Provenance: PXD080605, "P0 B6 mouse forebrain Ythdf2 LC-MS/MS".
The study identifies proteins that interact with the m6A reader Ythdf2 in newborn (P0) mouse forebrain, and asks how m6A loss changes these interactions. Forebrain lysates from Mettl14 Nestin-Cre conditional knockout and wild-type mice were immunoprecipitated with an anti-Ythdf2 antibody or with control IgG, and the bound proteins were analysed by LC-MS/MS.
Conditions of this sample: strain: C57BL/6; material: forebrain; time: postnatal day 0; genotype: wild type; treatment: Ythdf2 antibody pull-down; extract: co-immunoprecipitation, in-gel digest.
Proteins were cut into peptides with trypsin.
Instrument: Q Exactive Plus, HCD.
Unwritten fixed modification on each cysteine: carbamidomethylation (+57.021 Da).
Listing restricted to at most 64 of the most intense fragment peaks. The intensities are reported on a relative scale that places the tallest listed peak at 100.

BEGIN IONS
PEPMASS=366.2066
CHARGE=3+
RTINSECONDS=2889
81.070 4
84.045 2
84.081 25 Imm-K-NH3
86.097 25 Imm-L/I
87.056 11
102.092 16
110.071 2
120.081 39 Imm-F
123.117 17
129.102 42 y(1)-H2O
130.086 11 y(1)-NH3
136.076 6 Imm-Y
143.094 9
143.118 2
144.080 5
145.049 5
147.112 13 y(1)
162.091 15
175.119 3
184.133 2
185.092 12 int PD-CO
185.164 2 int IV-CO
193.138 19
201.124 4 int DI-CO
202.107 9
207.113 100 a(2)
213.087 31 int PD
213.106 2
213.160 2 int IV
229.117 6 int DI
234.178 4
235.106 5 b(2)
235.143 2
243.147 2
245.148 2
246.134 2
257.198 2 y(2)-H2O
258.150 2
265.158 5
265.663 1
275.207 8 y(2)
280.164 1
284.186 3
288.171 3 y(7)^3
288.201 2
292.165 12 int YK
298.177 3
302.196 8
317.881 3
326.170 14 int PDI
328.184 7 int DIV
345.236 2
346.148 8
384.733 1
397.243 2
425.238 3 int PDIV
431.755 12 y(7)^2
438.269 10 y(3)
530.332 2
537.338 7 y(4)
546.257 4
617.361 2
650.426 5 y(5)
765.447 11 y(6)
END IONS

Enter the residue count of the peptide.
Its length is 9 residues.

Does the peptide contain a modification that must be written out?
None.

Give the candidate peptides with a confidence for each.
#1 SFPDIVYKK, firm, 99%